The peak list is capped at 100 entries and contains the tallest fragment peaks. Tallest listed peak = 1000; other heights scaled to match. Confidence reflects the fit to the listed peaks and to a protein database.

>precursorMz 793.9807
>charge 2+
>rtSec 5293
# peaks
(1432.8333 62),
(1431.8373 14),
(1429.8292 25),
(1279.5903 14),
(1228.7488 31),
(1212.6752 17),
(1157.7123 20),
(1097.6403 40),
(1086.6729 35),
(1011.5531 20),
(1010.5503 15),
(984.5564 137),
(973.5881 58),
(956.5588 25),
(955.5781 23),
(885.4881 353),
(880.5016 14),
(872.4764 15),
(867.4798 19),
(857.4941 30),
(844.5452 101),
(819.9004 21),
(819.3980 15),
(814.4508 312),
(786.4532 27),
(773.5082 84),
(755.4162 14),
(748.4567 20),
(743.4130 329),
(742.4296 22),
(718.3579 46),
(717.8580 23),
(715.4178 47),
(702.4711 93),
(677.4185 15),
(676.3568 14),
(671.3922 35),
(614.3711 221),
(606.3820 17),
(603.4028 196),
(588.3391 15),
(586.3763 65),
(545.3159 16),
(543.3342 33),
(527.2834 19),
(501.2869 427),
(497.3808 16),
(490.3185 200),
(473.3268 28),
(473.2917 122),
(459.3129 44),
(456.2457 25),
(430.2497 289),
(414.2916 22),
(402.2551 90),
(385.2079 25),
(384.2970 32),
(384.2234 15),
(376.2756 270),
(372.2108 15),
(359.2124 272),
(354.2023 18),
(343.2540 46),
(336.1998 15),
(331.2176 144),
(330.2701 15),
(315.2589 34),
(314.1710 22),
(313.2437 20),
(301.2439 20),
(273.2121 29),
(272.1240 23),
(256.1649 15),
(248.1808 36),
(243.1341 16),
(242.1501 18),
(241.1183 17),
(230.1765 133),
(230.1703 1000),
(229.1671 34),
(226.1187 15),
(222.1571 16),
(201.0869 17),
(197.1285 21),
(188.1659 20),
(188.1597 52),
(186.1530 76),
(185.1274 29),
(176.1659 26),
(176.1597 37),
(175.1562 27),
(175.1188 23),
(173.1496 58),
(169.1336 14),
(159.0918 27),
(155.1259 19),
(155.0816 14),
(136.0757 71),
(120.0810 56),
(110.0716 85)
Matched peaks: 376.2756 = y1 +K(+229.16), 490.3185 = y2 +N, 603.4028 = y3 +L, 702.4711 = y4 +V, 773.5082 = y5 +A, 844.5452 = y6 +A, 973.5881 = y7 +E, 1086.6729 = y8 +L, 1157.7123 = y9 +A, 1228.7488 = y10 +A, 359.2124 = b1 +(+229.16)-E, 430.2497 = b2 +A, 501.2869 = b3 +A, 614.3711 = b4 +L, 743.4130 = b5 +E, 814.4508 = b6 +A, 885.4881 = b7 +A, 984.5564 = b8 +V, 1097.6403 = b9 +L, 586.3763 = y3-NH3, 955.5781 = y7-H2O, 956.5588 = y7-NH3, 867.4798 = b7-H2O, 331.2176 = a1, 402.2551 = a2, 473.2917 = a3, 715.4178 = a5, 786.4532 = a6, 857.4941 = a7, 185.1274 = internal-AL, 201.0869 = internal-EA, 242.1501 = internal-AAV, 243.1341 = internal-LE, 256.1649 = internal-AAL, 272.1240 = internal-EAA, 314.1710 = internal-ALE, 385.2079 = internal-AALE, 230.1703 = intact tag
Peptide matches:
1. (+229.16)-EAALEAAVLNK(+229.16) (almost certain)
Elemental formula: C65[13C]8H125N15[15N]2O21 | Mass error: +1.5 ppm | Matched intensity: 74% | Bond coverage: 10 of 10 | Source protein: Constitutive coactivator of PPAR-gamma-like protein 1 (FAM120A, Q9NZB2) | Precursor neutral mass: 1585.947 Da | Residues whose order the peaks leave open: none

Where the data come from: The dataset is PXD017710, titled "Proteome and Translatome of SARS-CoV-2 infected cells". Organism(s): Homo sapiens. Recorded for this sample: run type: fraction series; material: cells; fraction: 4. The digest was prepared with trypsin. MS2 spectra: HCD, acquired on Q Exactive HF.